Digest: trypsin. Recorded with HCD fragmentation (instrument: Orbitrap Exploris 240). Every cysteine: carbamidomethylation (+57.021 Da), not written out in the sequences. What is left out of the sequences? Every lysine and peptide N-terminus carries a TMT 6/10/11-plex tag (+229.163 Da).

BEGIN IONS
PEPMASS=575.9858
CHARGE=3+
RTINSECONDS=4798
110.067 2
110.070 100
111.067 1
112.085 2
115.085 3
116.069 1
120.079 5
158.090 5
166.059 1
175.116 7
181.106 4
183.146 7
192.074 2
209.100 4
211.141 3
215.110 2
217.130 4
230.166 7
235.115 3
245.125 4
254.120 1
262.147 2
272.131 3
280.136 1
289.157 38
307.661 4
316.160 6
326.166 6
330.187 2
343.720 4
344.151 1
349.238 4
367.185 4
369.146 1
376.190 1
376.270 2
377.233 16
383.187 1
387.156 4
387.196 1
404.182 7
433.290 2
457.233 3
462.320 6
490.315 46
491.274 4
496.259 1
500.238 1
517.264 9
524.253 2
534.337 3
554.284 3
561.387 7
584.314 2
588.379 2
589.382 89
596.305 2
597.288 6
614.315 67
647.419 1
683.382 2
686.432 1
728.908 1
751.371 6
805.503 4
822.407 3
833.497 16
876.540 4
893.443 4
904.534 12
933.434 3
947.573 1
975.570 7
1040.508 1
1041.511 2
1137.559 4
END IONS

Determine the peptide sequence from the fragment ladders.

Charge 3+ and m/z 575.9858 put the neutral mass of the precursor at 1724.936 Da.

y series, reading in from the C-terminus, initial value water plus a proton (19.018):
y1 175.116: +156.098 = R
y? 289.157: +114.041 = perhaps N, or G + G
y? 404.182: +115.025 = D
y? 517.264: +113.082 = L/I
y? 614.315: +97.051 = P
y? 751.371: +137.056 = H
y? 822.407: +71.036 = A
y? 893.443: +71.036 = A
y? 1040.508: +147.065 = F
y? 1137.559: +97.051 = P
Interval from the last y ion to the full peptide (MH+): 588.38 = a gap, left open

From the N-terminus, the b series, with one proton (1.007) as its origin:
b1 377.233: +376.226 = F with the terminal +229.16
b2 490.315: +113.082 = L/I
b3 589.382: +99.067 = V
b4 686.432: +97.050 = P
b5 833.497: +147.065 = F
b6 904.534: +71.037 = A
b7 975.570: +71.036 = A

Putting the steps together: FLVPFAAHPLD<114.041>R. This is not a full sequence. I and L are not distinguished.

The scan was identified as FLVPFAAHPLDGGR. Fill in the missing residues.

Gap 114.041 -> GG (114.043)
Whole peptide: calculated 1724.957 Da, measured 1724.936.

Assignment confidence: 0.99
Peak labels:
- immonium H, 110.070
- immonium R-NH3, 112.085
- immonium F, 120.079
- y_1-NH3+, 158.090
- y_1+, 175.116
- int AH-CO, 181.106
- int PL-CO, 183.146
- int AH, 209.100
- int PL, 211.141
- y_2-NH3+, 215.110
- int PF-CO, 217.130
- cleaved tag, 230.166
- int HP, 235.115
- int PF, 245.125
- y_3-NH3+, 272.131
- int AAH, 280.136
- y_3+, 289.157
- y_6++, 307.661
- int PFA, 316.160
- int PLD, 326.166
- a_1+, 349.238
- y_7-H2O++, 367.185
- y_7++, 376.190
- b_1+, 377.233
- int PLDG, 383.187
- y_4-NH3+, 387.156
- int PFAA, 387.196
- y_4+, 404.182
- a_2+, 462.320
- b_2+, 490.315
- y_5-NH3+, 500.238
- y_5+, 517.264
- int PFAAH, 524.253
- a_3+, 561.387
- b_3+, 589.382
- y_6-H2O+, 596.305
- y_6-NH3+, 597.288
- y_6+, 614.315
- b_4+, 686.432
- y_7+, 751.371
- a_5+, 805.503
- y_8+, 822.407
- b_5+, 833.497
- a_6+, 876.540
- y_9+, 893.443
- b_6+, 904.534
- a_7+, 947.573
- b_7+, 975.570
- y_10+, 1040.508
- y_10+ isotope, 1041.511
- y_11+, 1137.559